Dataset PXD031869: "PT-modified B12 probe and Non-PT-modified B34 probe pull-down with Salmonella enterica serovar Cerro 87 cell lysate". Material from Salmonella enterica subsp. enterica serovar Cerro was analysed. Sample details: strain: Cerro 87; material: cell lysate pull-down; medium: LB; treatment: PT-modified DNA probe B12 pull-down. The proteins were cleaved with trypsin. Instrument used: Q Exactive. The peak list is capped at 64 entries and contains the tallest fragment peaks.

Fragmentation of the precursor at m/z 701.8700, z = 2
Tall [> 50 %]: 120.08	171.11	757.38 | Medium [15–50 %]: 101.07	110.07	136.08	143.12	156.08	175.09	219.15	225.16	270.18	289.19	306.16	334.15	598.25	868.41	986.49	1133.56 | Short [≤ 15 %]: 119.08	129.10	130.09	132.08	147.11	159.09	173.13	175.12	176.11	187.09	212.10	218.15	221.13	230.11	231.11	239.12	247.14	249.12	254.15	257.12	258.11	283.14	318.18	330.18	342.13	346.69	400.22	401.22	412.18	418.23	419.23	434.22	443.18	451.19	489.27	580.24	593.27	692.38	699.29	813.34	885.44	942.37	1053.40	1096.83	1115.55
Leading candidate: VAVFTQGPNAEAAK (prob. 99%)
Formula: C62H99N17O20
Mass error: +0.2 ppm
Explained intensity: 64%
Bonds covered: 10 of 13
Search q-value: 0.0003
Neutral mass: 1401.725 Da
Order not shown by the fragments: V1-A2, G7-N9
Identified fragments: Imm-Q = 101.07; Imm-F = 120.08; y1-H2O = 129.10; y1-NH3 = 130.09; a2 = 143.12; y1 = 147.11; b2 = 171.11; int. PN = 212.10; y2 = 218.15; int. VF-CO = 219.15; int. FT-CO = 221.13; int. TQ = 230.11; int. FT-H2O = 231.11; int. VF = 247.14; int. FT = 249.12; b3 = 270.18; int. QGP = 283.14; y3 = 289.19; int. AVF = 318.18; y4-H2O = 400.22; int. PNAE = 412.18; y4 = 418.23; int. AVFT = 419.23; y9-H2O²⁺ = 434.22; y5 = 489.27; y8 = 757.38; y9-NH3 = 868.41; y9 = 885.44; y10 = 986.49; y11-H2O = 1115.55; y11 = 1133.56